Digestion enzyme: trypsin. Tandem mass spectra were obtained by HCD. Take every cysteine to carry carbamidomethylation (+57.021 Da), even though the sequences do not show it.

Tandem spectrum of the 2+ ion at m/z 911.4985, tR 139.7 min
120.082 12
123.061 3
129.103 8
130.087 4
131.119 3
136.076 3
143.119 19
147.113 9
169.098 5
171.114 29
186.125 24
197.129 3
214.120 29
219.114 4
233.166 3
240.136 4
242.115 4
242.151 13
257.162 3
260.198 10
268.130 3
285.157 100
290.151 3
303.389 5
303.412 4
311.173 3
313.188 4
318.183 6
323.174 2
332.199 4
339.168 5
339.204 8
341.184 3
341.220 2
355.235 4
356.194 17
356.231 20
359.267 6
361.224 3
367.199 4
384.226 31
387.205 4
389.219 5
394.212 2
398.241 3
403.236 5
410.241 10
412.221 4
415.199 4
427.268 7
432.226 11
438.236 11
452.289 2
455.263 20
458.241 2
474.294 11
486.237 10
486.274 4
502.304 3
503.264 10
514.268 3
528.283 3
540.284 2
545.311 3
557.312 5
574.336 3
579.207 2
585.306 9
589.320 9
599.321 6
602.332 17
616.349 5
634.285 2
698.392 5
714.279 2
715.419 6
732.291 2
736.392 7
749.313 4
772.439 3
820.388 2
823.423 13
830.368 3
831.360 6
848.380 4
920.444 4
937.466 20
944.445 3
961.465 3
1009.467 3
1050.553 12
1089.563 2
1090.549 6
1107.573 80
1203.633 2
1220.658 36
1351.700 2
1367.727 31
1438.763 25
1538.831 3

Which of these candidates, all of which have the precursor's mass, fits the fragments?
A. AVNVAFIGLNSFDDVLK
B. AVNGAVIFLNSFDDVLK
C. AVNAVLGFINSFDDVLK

The answer is AVNVAFIGLNSFDDVLK, option A.

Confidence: confident, 99%
What each peak is: {"120.082": "immonium F", "129.103": "y1-H2O", "130.087": "y1-NH3", "143.119": "a2", "147.113": "y1", "171.114": "b2", "186.125": "int(VN-CO)", "214.120": "int(VN)", "219.114": "int(AF)", "257.162": "a3", "260.198": "y2", "268.130": "b3-NH3", "285.157": "b3", "313.188": "int(VNV)", "318.183": "int(VAF)", "332.199": "int(AFI)", "356.231": "a4", "359.267": "y3", "367.199": "b4-NH3", "384.226": "b4", "389.219": "int(AFIG)", "398.241": "int(IGLN)", "427.268": "a5", "432.226": "int(NVAF)", "438.236": "b5-NH3", "455.263": "b5", "474.294": "y4", "574.336": "a6", "585.306": "b6-NH3", "589.320": "y5", "602.332": "b6", "698.392": "b7-NH3", "715.419": "b7", "736.392": "y6", "772.439": "b8", "823.423": "y7", "920.444": "y8-NH3", "937.466": "y8", "1050.553": "y9", "1089.563": "y10-H2O", "1090.549": "y10-NH3", "1107.573": "y10", "1203.633": "y11-NH3", "1220.658": "y11", "1367.727": "y12", "1438.763": "y13"}